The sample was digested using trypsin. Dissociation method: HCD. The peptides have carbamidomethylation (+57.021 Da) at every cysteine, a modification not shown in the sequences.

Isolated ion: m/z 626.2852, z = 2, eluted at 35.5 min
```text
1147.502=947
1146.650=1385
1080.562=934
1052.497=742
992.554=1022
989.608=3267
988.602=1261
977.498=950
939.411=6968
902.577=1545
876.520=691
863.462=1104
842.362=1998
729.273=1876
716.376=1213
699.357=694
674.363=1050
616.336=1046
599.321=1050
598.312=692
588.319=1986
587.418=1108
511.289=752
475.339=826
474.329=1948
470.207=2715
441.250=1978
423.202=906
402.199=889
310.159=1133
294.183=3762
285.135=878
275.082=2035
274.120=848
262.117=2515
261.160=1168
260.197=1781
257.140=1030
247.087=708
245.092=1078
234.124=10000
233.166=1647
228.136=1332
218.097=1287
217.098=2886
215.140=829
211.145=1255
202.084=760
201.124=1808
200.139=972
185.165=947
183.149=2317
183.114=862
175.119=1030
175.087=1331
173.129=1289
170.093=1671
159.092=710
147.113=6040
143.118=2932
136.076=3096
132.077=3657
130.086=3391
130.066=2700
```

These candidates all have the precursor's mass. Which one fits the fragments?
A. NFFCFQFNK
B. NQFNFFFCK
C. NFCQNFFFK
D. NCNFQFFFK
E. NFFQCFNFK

D fits best. Series b and y, matched ions: 3 for A, 1 for B, 5 for C, 7 for D and 3 for E.

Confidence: near certain
Identified fragments:
* 147.113 = y1
* 294.183 = y2
* 441.250 = y3
* 588.319 = y4
* 716.376 = y5
* 977.498 = y7
* 275.082 = b2
* 130.086 = y1-NH3
* 699.357 = y5-NH3
* 247.087 = a2
* 423.202 = int. FQF